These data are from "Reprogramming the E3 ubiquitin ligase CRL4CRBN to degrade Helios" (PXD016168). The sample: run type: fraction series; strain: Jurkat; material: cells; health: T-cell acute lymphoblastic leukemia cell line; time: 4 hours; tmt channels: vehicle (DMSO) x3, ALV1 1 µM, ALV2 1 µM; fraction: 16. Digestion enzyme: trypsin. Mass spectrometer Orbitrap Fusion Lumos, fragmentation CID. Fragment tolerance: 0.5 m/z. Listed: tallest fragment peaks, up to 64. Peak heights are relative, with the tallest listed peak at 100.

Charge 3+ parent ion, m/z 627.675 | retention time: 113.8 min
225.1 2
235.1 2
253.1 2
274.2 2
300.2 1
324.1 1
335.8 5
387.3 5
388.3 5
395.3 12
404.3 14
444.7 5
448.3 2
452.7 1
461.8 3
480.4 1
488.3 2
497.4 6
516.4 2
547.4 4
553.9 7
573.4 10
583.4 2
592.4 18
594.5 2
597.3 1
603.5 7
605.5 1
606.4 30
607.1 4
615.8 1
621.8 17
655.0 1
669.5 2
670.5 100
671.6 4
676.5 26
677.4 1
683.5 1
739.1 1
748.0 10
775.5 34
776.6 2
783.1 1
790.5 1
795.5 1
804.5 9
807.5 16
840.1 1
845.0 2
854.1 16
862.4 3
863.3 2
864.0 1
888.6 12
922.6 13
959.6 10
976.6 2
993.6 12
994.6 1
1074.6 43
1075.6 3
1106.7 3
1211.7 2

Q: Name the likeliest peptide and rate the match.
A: {"(tmt)-SMVEVLADHPGELVR": "99%"}

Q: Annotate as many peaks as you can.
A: 335.8: y6 2+; 387.3: y3; 395.3: y7-H2O 2+; 404.3: y7 2+; 448.3: b2; 461.8: y8 2+; 488.3: y9-H2O 2+; 497.4: y9 2+; 547.4: b3; 553.9: y10 2+; 573.4: y5; 603.5: y11 2+; 606.4: b9 2+; 621.8: prec-H2O 3+; 670.5: y6; 671.6: y6 isotope; 676.5: b4; 677.4: b4 isotope; 748.0: b12 2+; 775.5: b5; 776.6: b5 isotope; 804.5: b13 2+; 807.5: y7; 854.1: b14 2+; 888.6: b6; 922.6: y8; 959.6: b7; 993.6: y9; 994.6: y9 isotope; 1074.6: b8; 1075.6: b8 isotope; 1106.7: y10; 1211.7: b9